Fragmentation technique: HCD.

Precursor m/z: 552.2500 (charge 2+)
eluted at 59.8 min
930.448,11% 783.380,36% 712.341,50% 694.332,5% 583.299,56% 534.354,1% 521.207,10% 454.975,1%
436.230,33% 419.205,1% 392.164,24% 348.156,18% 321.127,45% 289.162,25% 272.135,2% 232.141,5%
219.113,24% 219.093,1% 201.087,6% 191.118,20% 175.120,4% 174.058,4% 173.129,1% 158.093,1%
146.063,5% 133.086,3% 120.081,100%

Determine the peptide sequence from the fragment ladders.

The precursor has m/z 552.2500 and charge 2+, which gives a neutral mass of 1102.485 Da.

y ions: C-terminus first, starting mass water plus a proton (19.018):
y1 175.120: +156.102 = R
y2 232.141: +57.021 = G
y3 289.162: +57.021 = G
y4 436.230: +147.068 = F
y5 583.299: +147.069 = F
y6 712.341: +129.042 = E
y7 783.380: +71.039 = A
y8 930.448: +147.068 = F
Between the last y ion and the whole peptide (MH+): 173.04 = M with the terminal +42.01

Here is the b series, read from the N-terminus and starting from a proton (1.007):
b1 174.058: +173.051 = M with the terminal +42.01
b2 321.127: +147.069 = F
b3 392.164: +71.037 = A
b4 521.207: +129.043 = E

Match: [Acetyl]-MFAEFFGGR, calculated mass 1102.491 Da.

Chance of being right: 99%
Peak identities: 120.081: immonium F | 146.063: a1 | 158.093: y1-NH3 | 174.058: b1 | 175.120: y1 | 191.118: internal-FA-CO | 201.087: internal-AE | 219.113: internal-FA | 232.141: y2 | 272.135: y3-NH3 | 289.162: y3 | 321.127: b2 | 348.156: internal-FAE | 392.164: b3 | 419.205: y4-NH3 | 436.230: y4 | 521.207: b4 | 583.299: y5 | 694.332: y6-H2O | 712.341: y6 | 783.380: y7 | 930.448: y8